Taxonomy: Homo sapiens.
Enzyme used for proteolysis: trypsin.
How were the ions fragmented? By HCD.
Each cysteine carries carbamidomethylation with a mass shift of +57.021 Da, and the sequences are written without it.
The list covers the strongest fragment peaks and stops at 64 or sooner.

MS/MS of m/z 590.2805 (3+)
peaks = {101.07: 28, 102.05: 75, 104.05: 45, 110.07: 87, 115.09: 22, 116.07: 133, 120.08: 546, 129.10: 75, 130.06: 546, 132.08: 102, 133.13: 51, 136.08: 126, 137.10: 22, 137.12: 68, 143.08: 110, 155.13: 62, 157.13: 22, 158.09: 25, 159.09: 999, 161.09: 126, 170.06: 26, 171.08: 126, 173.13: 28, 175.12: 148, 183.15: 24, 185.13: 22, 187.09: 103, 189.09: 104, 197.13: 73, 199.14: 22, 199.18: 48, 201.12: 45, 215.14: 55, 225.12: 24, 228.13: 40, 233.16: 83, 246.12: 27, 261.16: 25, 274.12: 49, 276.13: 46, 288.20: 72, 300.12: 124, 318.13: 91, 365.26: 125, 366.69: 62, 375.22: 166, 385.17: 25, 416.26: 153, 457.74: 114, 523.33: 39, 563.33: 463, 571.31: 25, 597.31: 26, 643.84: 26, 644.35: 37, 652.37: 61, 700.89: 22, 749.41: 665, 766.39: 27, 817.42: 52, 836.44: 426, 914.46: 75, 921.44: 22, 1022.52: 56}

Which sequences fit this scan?
STELDSNWSWFQLR (prob. 99%)

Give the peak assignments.
159.09,immonium W
749.41,y5+
120.08,immonium F
563.33,y4+
836.44,y6+
416.26,y3+
175.12,y1+
161.09,a2+
171.08,b2-H2O+
300.12,b3-H2O+
189.09,b2+
318.13,b3+
102.05,immonium E
288.20,y2+
366.69,y5-NH3++
1022.52,y7+
274.12,int(WS)
276.13,int(FQ)
101.07,immonium Q
246.12,int(WS-CO)
158.09,y1-NH3+

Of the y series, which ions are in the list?
y1, y2, y3, y4, y5, y6 and y7.

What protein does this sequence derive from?
ADP-ribosylation factor GTPase-activating protein 3 (ARFGAP3, Q9NP61), residues 64 to 77.

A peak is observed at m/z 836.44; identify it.
m/z 836.44 represents y6+, namely the last 6 residues (SWFQLR), charge 1+.

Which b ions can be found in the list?
b2 and b3.